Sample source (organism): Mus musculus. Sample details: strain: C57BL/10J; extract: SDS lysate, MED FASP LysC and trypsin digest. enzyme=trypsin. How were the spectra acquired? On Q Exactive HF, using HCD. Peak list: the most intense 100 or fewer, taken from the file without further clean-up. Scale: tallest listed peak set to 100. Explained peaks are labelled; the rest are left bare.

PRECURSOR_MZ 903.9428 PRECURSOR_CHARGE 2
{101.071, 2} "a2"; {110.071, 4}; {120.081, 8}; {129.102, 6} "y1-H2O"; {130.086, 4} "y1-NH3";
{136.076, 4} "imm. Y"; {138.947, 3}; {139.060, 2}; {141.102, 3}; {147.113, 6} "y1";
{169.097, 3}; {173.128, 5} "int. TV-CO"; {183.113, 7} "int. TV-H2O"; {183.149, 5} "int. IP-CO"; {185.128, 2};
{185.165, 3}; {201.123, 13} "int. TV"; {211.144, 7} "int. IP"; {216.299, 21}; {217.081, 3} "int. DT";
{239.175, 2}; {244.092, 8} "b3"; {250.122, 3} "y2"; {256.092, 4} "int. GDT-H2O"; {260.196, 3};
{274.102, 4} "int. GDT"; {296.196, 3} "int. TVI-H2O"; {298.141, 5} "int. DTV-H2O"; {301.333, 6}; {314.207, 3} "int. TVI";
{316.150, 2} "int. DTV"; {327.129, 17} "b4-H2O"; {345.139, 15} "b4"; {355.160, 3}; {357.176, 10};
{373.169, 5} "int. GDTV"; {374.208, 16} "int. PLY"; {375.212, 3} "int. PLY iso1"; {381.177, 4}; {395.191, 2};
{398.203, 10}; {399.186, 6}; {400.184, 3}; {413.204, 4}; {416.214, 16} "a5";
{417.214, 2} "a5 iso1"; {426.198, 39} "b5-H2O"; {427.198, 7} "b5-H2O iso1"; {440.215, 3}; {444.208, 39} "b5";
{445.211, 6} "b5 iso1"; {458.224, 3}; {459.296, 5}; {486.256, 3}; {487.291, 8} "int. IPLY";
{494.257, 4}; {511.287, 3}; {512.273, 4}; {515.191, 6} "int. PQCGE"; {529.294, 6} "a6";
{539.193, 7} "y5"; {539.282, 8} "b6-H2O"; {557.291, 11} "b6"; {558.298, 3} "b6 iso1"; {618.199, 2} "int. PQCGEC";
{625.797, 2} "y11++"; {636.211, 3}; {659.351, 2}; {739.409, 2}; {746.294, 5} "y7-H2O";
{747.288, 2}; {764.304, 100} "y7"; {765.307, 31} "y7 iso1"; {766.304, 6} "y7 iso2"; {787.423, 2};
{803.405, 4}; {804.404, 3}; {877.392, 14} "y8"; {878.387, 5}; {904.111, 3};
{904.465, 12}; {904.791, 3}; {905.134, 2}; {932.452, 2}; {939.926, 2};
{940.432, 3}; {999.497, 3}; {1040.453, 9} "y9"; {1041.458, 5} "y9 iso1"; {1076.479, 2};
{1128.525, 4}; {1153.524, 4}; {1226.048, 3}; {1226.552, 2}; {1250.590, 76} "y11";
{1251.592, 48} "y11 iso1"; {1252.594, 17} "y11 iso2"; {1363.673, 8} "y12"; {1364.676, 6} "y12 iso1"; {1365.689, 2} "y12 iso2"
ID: AGDTVIPLYIPQCGECK - near certain
Modified residues: none | Molecular formula: C79H127N19O25S2 | Intensity explained: 76% | Bond coverage: 10 of 16 | Protein: Alcohol dehydrogenase class-3 (Adh5, P28474) | Protein positions: 85-101 | Precursor neutral mass: 1805.871 Da